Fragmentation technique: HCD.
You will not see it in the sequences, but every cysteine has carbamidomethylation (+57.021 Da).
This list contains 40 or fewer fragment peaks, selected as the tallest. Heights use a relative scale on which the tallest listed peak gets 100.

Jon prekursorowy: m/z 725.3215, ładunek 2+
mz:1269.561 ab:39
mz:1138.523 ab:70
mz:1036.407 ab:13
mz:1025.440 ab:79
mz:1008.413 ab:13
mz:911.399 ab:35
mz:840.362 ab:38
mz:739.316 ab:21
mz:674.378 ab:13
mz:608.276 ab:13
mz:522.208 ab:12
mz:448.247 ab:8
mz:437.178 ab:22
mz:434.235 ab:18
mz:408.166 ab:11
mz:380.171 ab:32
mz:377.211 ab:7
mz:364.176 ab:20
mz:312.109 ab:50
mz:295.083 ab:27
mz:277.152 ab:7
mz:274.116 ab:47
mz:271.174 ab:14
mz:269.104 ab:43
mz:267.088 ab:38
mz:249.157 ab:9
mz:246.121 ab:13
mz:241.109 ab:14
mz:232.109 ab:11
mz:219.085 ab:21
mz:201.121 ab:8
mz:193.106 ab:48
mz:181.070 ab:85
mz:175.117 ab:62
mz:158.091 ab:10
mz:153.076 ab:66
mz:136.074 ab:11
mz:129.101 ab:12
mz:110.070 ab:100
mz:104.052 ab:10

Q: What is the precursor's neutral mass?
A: Take the m/z, subtract 1.00728, multiply what remains by 2, and you get 1448.628 Da.

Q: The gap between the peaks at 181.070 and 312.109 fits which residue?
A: That is a gap of 131.039, so it matches methionine (M) (residue mass 131.040).

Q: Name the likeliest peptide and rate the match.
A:
1. [+43.0058]-HMLNATMCATTR | near certain

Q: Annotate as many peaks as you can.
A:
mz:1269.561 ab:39 [y11]
mz:1138.523 ab:70 [y10]
mz:1036.407 ab:13 [?]
mz:1025.440 ab:79 [y9]
mz:1008.413 ab:13 [y9-NH3]
mz:911.399 ab:35 [y8]
mz:840.362 ab:38 [y7]
mz:739.316 ab:21 [y6]
mz:674.378 ab:13 [?]
mz:608.276 ab:13 [y5]
mz:522.208 ab:12 [b4-NH3]
mz:448.247 ab:8 [y4]
mz:437.178 ab:22 [?]
mz:434.235 ab:18 [?]
mz:408.166 ab:11 [?]
mz:380.171 ab:32 [?]
mz:377.211 ab:7 [y3]
mz:364.176 ab:20 [?]
mz:312.109 ab:50 [b2]
mz:295.083 ab:27 [?]
mz:277.152 ab:7 [?]
mz:274.116 ab:47 [?]
mz:271.174 ab:14 [?]
mz:269.104 ab:43 [?]
mz:267.088 ab:38 [?]
mz:249.157 ab:9 [?]
mz:246.121 ab:13 [?]
mz:241.109 ab:14 [?]
mz:232.109 ab:11 [?]
mz:219.085 ab:21 [?]
mz:201.121 ab:8 [?]
mz:193.106 ab:48 [?]
mz:181.070 ab:85 [b1]
mz:175.117 ab:62 [y1]
mz:158.091 ab:10 [y1-NH3]
mz:153.076 ab:66 [a1]
mz:136.074 ab:11 [?]
mz:129.101 ab:12 [?]
mz:110.070 ab:100 [immonium H]
mz:104.052 ab:10 [immonium M]